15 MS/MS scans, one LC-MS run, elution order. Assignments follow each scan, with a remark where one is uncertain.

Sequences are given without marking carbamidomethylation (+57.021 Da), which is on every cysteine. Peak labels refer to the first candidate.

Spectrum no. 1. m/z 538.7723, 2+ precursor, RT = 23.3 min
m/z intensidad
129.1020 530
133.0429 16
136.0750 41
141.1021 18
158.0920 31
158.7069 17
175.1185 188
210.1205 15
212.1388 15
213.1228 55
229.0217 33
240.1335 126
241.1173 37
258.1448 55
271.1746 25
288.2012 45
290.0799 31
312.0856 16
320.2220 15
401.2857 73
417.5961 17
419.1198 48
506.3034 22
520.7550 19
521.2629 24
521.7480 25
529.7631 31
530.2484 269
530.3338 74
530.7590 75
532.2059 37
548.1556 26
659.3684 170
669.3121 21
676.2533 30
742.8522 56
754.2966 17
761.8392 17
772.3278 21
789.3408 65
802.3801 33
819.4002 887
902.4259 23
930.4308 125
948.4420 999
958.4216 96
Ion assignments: 175.1185 y1; 288.2012 y2; 401.2857 y3; 530.3338 y4; 659.3684 y5; 819.4002 y6; 948.4420 y7; 258.1448 b2; 676.2533 b5; 789.3408 b6; 902.4259 b7; 158.0920 y1-NH3; 271.1746 y2-NH3; 802.3801 y6-NH3; 930.4308 y7-H2O; 240.1335 b2-H2O; 241.1173 b2-NH3; 529.7631 p-H2O++; 290.0799 internal EC; 419.1198 internal ECE; 532.2059 internal CEEI; 133.0429 immonium C(cam)
Ranking: {"KECEEIIR": 0.99}
Chemical formula: C44H77N13O16S; Stretches of unproven order: none

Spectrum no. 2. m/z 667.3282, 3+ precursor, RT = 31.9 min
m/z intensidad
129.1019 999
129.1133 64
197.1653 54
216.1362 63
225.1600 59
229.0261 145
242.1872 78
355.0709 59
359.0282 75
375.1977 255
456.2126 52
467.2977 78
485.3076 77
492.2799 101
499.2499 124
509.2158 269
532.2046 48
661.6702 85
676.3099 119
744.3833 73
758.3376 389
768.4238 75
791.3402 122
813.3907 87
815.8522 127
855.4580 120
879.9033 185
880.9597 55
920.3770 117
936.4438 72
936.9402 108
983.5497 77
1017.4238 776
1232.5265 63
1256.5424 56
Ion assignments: 375.1977 y3; 676.3099 y5; 791.3402 y6; 920.3770 y7; 1017.4238 y8; 509.2158 y8++; 758.3376 y13++; 815.8522 y14++; 879.9033 y15++; 936.4438 y16++; 242.1872 b2; 485.3076 b4; 768.4238 b7; 855.4580 b8; 983.5497 b9; 492.2799 b9++; 813.3907 b14++; 225.1600 b2-NH3; 467.2977 b4-H2O; 216.1362 internal SK; 499.2499 internal PDASK; 129.1133 immonium R; 936.9402 y16++ 13C
Ranking: {"KIKDPDASKPEDWDERA": 0.99}
Chemical formula: C86H134N24O31; Stretches of unproven order: P5-A7, W13-D14, E15-A17

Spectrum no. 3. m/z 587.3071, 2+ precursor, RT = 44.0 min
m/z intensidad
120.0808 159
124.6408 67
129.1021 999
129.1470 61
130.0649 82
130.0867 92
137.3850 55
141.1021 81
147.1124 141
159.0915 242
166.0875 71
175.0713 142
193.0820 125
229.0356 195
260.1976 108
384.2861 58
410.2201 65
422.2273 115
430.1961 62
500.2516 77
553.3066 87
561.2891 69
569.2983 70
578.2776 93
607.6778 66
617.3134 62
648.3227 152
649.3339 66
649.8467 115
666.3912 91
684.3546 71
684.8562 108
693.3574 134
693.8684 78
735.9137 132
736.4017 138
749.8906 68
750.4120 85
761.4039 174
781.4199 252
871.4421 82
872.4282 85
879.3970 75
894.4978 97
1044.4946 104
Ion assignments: 193.0820 y2; 553.3066 b6; 666.3912 b7; 781.4199 b8; 894.4978 b9; 175.0713 y2-H2O
Ranking: {"KAQGPAIDLSSS": 0.90}
Chemical formula: C49H84N14O19; Stretches of unproven order: K1-A6

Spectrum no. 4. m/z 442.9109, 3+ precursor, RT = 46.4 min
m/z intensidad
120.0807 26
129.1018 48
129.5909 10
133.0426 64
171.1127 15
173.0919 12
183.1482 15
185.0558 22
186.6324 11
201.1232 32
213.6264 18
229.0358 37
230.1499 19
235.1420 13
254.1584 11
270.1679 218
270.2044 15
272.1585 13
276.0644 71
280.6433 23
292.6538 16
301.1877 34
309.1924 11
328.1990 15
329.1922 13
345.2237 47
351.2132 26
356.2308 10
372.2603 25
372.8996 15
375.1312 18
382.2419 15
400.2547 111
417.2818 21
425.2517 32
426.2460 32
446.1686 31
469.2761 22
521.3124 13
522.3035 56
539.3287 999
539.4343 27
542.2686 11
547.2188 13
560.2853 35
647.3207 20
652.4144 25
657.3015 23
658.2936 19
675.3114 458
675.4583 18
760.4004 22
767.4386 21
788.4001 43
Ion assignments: 345.2237 y3; 539.3287 y5; 270.1679 y5++; 652.4144 y6; 767.4386 y7; 230.1499 b2; 301.1877 b3; 400.2547 b4; 560.2853 b5; 280.6433 b5++; 675.3114 b6; 788.4001 b7; 171.1127 y2-H2O; 328.1990 y3-NH3; 425.2517 y4-NH3; 522.3035 y5-NH3; 382.2419 b4-H2O; 542.2686 b5-H2O; 657.3015 b6-H2O; 372.2603 a4; 647.3207 a6; 760.4004 a7; 173.0919 internal TA; 254.1584 internal PR; 272.1585 internal TAV; 276.0644 internal CD; 351.2132 internal PPR; 375.1312 internal VCD; 446.1686 internal AVCD; 133.0426 immonium C(cam)
Ranking: {"KTAVCDIPPRGL": 0.99}
Chemical formula: C57H99N17O17S; Stretches of unproven order: K1-T2, R10-L12

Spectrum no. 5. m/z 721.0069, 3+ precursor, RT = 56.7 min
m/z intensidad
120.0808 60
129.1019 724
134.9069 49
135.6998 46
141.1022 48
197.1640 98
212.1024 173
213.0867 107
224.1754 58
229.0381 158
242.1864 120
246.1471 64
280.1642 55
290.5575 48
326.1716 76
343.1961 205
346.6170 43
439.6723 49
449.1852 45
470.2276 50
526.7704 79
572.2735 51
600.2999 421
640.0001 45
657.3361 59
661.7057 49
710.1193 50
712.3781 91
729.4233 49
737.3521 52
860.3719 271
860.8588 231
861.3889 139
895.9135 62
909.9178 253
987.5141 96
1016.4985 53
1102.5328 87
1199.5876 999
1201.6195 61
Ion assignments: 246.1471 y2; 343.1961 y3; 470.2276 y8++; 129.1019 b2++; 737.3521 b12++; 860.3719 b14++; 909.9178 b15++; 326.1716 y3-NH3; 1016.4985 b8-H2O
Ranking: {"KKYEDICPSTHNMDVPNI": 0.90}
Chemical formula: C92H145N25O31S2; Stretches of unproven order: Y3-T10, H11-N12, M13-D14, N17-I18

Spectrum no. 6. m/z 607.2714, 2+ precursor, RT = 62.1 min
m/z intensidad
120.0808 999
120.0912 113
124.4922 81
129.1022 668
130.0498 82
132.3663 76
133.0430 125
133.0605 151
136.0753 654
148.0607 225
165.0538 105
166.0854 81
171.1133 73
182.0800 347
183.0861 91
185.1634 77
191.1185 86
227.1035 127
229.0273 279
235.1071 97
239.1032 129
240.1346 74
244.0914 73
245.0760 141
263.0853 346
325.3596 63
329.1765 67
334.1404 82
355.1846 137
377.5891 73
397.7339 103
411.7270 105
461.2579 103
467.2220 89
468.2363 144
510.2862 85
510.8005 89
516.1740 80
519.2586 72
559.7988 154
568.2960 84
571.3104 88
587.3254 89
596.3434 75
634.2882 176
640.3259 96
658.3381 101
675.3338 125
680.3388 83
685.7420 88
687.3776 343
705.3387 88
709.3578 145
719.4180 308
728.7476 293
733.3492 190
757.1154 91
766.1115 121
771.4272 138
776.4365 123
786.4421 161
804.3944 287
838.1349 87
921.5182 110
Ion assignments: 148.0607 y1; 263.0853 y2; 519.2586 b4; 634.2882 b5; 733.3492 b6; 804.3944 b7; 130.0498 y1-H2O; 245.0760 y2-H2O; 467.2220 b8-H2O++; 334.1404 internal AFD; 120.0808 immonium F
Ranking: {"KNFEDVAFDE": 0.99}
Chemical formula: C54H76N12O20; Stretches of unproven order: K1-E4

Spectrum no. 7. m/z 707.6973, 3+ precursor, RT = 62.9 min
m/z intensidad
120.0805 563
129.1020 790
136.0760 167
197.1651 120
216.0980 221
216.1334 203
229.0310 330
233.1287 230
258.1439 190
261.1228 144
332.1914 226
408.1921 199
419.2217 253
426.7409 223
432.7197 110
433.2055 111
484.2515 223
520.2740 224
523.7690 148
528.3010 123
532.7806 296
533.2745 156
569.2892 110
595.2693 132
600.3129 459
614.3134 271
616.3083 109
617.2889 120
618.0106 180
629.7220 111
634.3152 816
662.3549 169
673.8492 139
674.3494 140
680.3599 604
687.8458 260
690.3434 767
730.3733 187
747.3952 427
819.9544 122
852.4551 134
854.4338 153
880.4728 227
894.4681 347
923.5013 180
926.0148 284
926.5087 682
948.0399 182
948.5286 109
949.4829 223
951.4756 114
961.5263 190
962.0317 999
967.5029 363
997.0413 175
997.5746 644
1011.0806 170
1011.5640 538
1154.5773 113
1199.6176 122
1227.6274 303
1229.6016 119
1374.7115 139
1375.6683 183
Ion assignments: 332.1914 y3; 419.2217 y4; 520.2740 y5; 634.3152 y6; 747.3952 y7; 894.4681 y8; 1154.5773 y10; 880.4728 b7; 967.5029 b8; 484.2515 b8++; 532.7806 b9++; 1227.6274 b10; 614.3134 b10++; 1374.7115 b11; 687.8458 b11++; 616.3083 y6-H2O; 617.2889 y6-NH3; 730.3733 y7-NH3; 569.2892 y10-NH3++; 949.4829 b8-H2O; 523.7690 b9-H2O++; 1199.6176 a10; 408.1921 internal PYF; 120.0805 immonium F; 136.0760 immonium Y
Ranking: {"KFDRGYISPYFINTSKGQ": 0.99}
Chemical formula: C98H145N25O28; Stretches of unproven order: K1-I7, K16-Q18

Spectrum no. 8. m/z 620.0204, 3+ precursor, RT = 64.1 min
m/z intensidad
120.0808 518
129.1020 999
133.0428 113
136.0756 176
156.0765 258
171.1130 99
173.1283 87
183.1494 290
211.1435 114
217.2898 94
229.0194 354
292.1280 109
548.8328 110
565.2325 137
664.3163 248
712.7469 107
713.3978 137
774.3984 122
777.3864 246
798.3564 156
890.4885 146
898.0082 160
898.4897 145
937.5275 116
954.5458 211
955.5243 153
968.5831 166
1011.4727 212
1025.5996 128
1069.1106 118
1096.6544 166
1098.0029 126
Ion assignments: 565.2325 y4; 664.3163 y5; 777.3864 y6; 890.4885 y7; 129.1020 b2++; 968.5831 b8; 713.3978 y6-CH4SO; 955.5243 y8-CH4SO
Ranking: {"KKELIINEILVM(+15.99)REN": 0.90}
Chemical formula: C81H144N22O25S; Stretches of unproven order: E3-E8, M12-N15

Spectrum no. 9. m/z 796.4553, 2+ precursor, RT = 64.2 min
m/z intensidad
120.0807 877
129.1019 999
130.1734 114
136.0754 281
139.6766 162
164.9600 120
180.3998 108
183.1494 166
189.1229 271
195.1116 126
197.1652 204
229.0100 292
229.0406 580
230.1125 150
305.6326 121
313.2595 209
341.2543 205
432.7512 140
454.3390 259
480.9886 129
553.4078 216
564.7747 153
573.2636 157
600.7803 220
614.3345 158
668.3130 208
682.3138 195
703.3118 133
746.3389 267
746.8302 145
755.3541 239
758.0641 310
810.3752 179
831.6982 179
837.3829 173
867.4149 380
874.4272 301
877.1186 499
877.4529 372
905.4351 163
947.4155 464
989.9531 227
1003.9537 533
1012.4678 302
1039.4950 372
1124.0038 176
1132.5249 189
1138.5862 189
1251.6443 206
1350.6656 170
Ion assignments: 1039.4950 y11; 1138.5862 y12; 1251.6443 y13; 341.2543 b3; 454.3390 b4; 553.4078 b5; 313.2595 a3; 120.0807 immonium F
Ranking: {"KLVLVGDGGTGKTTFV": 0.60}

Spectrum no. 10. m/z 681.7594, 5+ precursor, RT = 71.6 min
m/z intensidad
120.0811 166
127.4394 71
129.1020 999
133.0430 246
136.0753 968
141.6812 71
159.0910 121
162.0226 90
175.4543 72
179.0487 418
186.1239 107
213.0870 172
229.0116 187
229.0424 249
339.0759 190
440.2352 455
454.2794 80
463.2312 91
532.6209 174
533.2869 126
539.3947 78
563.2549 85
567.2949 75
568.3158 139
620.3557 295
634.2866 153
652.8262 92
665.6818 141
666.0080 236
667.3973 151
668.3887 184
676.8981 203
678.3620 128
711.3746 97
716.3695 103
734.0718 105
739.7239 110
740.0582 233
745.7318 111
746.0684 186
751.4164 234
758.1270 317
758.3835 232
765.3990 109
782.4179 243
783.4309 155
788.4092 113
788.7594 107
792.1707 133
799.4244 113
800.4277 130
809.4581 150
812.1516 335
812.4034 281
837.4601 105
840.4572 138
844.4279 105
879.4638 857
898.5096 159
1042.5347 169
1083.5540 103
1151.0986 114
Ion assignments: 454.2794 y4; 568.3158 y5; 667.3973 y6; 782.4179 y7; 879.4638 y8; 440.2352 y8++; 1042.5347 y9; 1083.5540 y19++; 799.4244 b8; 898.5096 b9; 620.3557 b12++; 676.8981 b13++; 745.7318 b21+++; 788.4092 b22+++; 765.3990 y7-NH3; 668.3887 b13-NH3++; 678.3620 p-NH3^5; 563.2549 internal PDVNH; 136.0753 immonium Y; 159.0910 immonium W; 746.0684 b21+++ 13C
Ranking: {"KLGVTANDVKNVIIWGNHSSTQYPDVNHAKV": 0.90}
Chemical formula: C151H238N44O46; Stretches of unproven order: K1-D8, K10-V12, I14-T21, H28-V31

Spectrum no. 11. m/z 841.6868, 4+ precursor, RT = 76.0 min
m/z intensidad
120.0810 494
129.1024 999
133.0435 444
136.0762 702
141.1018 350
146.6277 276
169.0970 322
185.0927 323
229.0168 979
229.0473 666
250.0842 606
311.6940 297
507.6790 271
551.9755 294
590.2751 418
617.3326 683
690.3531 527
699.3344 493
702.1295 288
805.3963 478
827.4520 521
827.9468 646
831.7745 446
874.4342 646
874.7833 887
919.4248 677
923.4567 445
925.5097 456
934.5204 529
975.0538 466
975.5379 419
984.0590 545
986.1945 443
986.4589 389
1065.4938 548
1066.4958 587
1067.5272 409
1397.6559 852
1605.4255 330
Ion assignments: 690.3531 y6; 919.4248 y8; 1066.4958 y9; 1397.6559 y12; 699.3344 y12++; 805.3963 b7; 827.4520 b16++; 551.9755 b16+++; 934.5204 b18++; 984.0590 b19++; 925.5097 b18-H2O++; 975.0538 b19-H2O++; 975.5379 b19-NH3++; 120.0810 immonium F; 136.0762 immonium Y; 827.9468 b16++ 13C
Ranking: {"KEIAEAYLGGKVHSAVITVPAYFNDSQRQAT": 0.60}

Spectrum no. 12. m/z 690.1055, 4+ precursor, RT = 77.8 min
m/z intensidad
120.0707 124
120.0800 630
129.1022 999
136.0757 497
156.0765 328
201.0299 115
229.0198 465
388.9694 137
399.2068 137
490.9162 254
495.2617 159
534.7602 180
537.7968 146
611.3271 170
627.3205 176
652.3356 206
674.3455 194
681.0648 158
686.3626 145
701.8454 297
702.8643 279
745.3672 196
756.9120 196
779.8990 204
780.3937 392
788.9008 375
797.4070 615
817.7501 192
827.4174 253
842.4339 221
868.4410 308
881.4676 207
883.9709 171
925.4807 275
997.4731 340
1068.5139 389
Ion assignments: 156.0765 y1; 611.3271 y5; 797.4070 y6; 399.2068 y6++; 868.4410 y7; 997.4731 y8; 1068.5139 y9; 534.7602 y9++; 495.2617 b8++; 652.3356 b11++; 702.8643 b12++; 788.9008 b14++; 779.8990 b14-H2O++
Ranking: {"KVQRAVCM(+15.99)LSNTTAIAEAWARLDH": 0.90}
Chemical formula: C117H193N37O36S2; Stretches of unproven order: K1-M8, L9-N11, T13-A14, A20-D23

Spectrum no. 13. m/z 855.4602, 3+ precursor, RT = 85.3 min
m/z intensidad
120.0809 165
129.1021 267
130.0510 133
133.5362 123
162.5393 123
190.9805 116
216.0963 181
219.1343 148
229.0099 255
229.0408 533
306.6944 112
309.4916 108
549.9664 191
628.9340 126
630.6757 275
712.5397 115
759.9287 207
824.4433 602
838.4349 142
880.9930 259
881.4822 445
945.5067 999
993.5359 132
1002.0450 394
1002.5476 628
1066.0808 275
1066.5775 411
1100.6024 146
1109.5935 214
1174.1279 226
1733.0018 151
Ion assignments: 219.1343 y2; 759.9287 b13++; 824.4433 b14++; 880.9930 b15++; 945.5067 b16++; 1002.0450 b17++; 1066.0808 b18++; 1109.5935 b19++; 993.5359 b17-NH3++; 216.0963 internal QS; 1002.5476 b17++ 13C; 1066.5775 b18++ 13C
Ranking: {"KEVTQLRHGVQELEIELQSQLS": 0.90}
Chemical formula: C110H186N32O38; Stretches of unproven order: K1-L13, L21-S22

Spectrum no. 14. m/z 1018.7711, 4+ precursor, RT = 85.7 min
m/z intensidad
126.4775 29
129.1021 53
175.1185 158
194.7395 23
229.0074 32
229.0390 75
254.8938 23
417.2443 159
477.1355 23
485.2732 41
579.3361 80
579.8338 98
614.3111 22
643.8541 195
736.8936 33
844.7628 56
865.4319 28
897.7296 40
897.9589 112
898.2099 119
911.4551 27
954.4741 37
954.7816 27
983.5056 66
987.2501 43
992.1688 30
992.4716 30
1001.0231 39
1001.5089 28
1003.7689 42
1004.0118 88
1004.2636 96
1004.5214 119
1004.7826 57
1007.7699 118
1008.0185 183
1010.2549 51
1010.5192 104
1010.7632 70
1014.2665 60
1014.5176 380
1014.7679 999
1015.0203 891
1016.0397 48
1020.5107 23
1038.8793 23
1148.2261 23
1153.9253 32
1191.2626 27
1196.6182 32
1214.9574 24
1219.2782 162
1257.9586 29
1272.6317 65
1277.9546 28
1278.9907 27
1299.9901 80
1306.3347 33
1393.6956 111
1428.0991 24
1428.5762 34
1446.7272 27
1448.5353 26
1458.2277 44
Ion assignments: 175.1185 y1; 417.2443 y3; 579.3361 y10++; 643.8541 y11++; 736.8936 y13++; 865.4319 y15++; 844.7628 y22+++; 911.4551 y24+++; 954.4741 y25+++; 992.1688 y26+++; 1196.6182 y31+++; 485.2732 b4; 614.3111 b5; 1393.6956 b24++; 1458.2277 b25++; 1219.2782 b32+++; 1299.9901 b34+++; 1004.0118 b18-NH3++; 1014.2665 p-H2O++++; 1014.5176 p-NH3++++; 579.8338 y10++ 13C; 1004.5214 b18-NH3++ 13C; 1014.7679 p-NH3++++ 13C; 1015.0203 p-NH3++++ 13C2
Ranking: {"KLQDETNLRLEAENNLAAYRQEADEATLARLDLER": 0.90}
Chemical formula: C171H283N53O62; Stretches of unproven order: K1-D4, T6-R9, A12-E13, N14-R20, Q21-E22, A23-D24, A26-D32, L33-E34

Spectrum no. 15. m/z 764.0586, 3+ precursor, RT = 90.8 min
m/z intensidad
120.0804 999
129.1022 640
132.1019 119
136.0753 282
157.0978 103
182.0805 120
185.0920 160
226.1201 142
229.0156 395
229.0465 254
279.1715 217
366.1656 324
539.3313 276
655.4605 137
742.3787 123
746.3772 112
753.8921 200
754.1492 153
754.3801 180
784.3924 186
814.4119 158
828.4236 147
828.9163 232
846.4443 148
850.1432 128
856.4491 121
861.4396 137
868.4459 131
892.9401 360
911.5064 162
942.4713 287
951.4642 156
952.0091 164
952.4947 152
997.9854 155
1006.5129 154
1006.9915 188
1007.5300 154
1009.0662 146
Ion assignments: 132.1019 y1; 279.1715 y2; 129.1022 b2++; 814.4119 b7; 828.4236 b14++; 892.9401 b15++; 942.4713 b16++; 1006.5129 b17++; 746.3772 y6-H2O; 951.4642 y16-NH3++; 997.9854 b17-NH3++; 120.0804 immonium F
Ranking: {"KKDPDMVKDIINEEEVQFL": 0.90}
Chemical formula: C101H164N24O34S; Stretches of unproven order: D3-V7, K8-E14

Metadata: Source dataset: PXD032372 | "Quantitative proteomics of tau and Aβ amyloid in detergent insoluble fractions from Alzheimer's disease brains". Sample organism: Homo sapiens. Sample details: material: frontal cortex; clinical group: Alzheimer's disease. Cleaved with Lys-N. Acquisition details: instrument Orbitrap Eclipse, fragmentation HCD.